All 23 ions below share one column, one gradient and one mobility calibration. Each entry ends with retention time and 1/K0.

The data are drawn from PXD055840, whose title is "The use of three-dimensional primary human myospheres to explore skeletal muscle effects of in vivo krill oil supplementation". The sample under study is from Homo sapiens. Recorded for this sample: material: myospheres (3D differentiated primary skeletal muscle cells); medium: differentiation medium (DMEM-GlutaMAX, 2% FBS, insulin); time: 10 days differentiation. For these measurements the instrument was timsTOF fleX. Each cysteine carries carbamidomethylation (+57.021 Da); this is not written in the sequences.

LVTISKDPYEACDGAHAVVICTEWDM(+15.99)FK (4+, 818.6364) RT 32.1 min; 1/K0 = 1.015
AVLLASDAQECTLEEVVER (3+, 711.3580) RT 34.2 min; 1/K0 = 0.933
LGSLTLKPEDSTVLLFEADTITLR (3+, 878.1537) RT 41.2 min; 1/K0 = 0.968
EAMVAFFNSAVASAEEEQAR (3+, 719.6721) RT 38.5 min; 1/K0 = 0.945
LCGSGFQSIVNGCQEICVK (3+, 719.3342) RT 30.6 min; 1/K0 = 0.919
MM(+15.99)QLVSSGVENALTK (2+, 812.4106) RT 26.7 min; 1/K0 = 1.017
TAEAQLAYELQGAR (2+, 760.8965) RT 27.0 min; 1/K0 = 0.987
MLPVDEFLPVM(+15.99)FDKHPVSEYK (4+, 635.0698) RT 35.1 min; 1/K0 = 0.881
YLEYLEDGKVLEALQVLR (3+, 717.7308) RT 40.8 min; 1/K0 = 0.957
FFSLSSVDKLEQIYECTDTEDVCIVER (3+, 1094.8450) RT 39.5 min; 1/K0 = 1.039
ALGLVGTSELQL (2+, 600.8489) RT 33.9 min; 1/K0 = 0.874
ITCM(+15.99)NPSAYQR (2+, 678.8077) RT 10.7 min; 1/K0 = 0.912
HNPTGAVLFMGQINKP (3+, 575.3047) RT 28.1 min; 1/K0 = 0.876
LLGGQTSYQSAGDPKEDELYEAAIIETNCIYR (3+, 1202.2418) RT 36.3 min; 1/K0 = 1.139
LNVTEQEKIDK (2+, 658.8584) RT 11.6 min; 1/K0 = 0.938
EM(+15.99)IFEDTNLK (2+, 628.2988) RT 22.7 min; 1/K0 = 0.907
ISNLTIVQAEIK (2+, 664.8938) RT 28.9 min; 1/K0 = 0.959
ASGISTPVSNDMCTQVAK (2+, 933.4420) RT 21.0 min; 1/K0 = 1.101
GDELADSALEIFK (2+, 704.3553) RT 36.9 min; 1/K0 = 1.003
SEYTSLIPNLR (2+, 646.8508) RT 32.1 min; 1/K0 = 0.925
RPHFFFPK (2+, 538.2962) RT 19.1 min; 1/K0 = 0.859
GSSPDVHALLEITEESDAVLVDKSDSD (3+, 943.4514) RT 39.4 min; 1/K0 = 0.981
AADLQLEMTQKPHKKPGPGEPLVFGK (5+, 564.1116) RT 20.9 min; 1/K0 = 0.863